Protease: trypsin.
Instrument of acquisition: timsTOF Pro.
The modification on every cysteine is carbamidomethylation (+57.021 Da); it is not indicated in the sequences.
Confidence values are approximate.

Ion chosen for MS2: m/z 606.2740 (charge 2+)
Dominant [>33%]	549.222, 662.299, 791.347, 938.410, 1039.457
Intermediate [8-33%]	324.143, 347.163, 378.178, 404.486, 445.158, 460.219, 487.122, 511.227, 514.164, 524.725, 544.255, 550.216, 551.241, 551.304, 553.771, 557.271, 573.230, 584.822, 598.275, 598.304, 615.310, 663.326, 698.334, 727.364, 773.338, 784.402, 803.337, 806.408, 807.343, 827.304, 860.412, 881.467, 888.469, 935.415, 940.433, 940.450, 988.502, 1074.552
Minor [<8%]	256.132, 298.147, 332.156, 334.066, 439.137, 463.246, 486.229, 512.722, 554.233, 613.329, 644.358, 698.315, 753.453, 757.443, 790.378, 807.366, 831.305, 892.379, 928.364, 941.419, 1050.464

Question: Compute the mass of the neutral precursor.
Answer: The m/z less the proton mass (1.00728), all multiplied by 2, is 1210.533 Da.

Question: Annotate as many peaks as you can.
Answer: 347.163 = y3 +DGR; 549.222 = y5 +SD; 662.299 = y6 +L; 791.347 = y7 +E; 938.410 = y8 +F; 1039.457 = y9 +T; 663.326 = b6; 445.158 = y4-NH3; 773.338 = y7-H2O; 511.227 = y9-H2O++

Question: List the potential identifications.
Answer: TATFELSDDGR - 0.99

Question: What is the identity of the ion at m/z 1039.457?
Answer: m/z 1039.457 is y9: the last 9 residues (TFELSDDGR), charge 1+.

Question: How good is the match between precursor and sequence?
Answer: By calculation the m/z is 606.2806, which means an error of -10.8 ppm.

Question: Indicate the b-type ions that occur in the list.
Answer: b6.